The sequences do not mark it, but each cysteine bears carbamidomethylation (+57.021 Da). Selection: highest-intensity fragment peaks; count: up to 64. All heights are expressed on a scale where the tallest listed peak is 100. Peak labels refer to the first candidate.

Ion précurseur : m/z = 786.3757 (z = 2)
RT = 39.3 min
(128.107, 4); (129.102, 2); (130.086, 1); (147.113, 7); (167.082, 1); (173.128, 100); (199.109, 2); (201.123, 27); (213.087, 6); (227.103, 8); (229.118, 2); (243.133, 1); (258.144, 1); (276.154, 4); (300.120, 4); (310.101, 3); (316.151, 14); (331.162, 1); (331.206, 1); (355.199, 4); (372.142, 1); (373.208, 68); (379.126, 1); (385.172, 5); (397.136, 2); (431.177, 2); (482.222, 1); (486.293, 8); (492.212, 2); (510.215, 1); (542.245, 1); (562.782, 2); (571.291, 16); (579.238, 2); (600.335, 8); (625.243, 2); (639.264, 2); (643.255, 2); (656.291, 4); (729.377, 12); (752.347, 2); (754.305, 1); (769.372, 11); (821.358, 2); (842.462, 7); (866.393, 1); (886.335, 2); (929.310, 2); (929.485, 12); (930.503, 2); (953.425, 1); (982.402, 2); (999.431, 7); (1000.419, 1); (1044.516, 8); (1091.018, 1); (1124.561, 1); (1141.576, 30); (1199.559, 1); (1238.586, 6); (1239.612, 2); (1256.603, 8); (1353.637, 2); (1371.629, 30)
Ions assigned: 373.208: y3; 1141.576: y10; 201.123: a2; 571.291: y10^2; 316.151: a3; 729.377: y6; 1044.516: y9; 600.335: y5; 227.103: int PE; 486.293: y4; 842.462: y7; 147.113: y1; 213.087: int PD; 656.291: int PDSLEN; 355.199: y3-H2O; 300.120: int DSP; 276.154: y2; 431.177: b4; 643.255: b6; 229.118: b2; 199.109: int PE-CO; 562.782: y10-NH3^2; 129.102: y1-H2O; 625.243: b6-H2O; 510.215: b5-H2O; 130.086: y1-NH3; 243.133: int LE; 542.245: int PDSLE; 258.144: y2-H2O
Suggested sequence: (+42.01)-SVDSPDSLENIPEK
Estimated confidence: moderate, 75%
Other contenders: (+42.01)-SVSDPDSLENIPEK [very weak, 25%]
Two adjacent residues could be the other way round.
Neutral mass: 1570.737 Da

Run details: The sample originates from Homo sapiens. Fragmentation | HCD.